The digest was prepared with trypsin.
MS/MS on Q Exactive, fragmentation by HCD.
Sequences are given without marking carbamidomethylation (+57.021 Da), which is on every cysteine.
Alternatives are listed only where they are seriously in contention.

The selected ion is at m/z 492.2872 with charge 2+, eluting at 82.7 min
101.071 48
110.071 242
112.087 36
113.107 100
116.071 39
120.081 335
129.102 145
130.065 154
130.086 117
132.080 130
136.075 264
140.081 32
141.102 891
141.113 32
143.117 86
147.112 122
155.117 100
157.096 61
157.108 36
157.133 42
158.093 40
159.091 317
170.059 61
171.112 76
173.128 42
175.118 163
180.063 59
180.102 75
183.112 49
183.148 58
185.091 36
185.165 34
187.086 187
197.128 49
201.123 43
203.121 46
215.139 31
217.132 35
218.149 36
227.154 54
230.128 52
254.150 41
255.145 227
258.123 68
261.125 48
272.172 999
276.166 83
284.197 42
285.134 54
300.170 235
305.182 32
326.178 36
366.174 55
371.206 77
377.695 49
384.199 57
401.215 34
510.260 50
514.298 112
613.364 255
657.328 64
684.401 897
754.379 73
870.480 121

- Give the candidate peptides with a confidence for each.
  IWAVIEPR
Match probability: 0.99
Lower-ranked matches: none in contention

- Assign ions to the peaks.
  imm. R-NH3 (112.09) | internal AV-CO (143.12) | y1-H2O+ (157.11) | y1-NH3+ (158.09) | imm. W (159.09) | internal AV (171.11) | y1+ (175.12) | internal WA-CO (230.13) | y2-NH3+ (255.15) | internal WA (258.12) | y2+ (272.17) | internal AVI (284.20) | b2+ (300.17) | b3+ (371.21) | y3+ (401.22) | y4+ (514.30) | y5+ (613.36) | y6+ (684.40) | y7+ (870.48)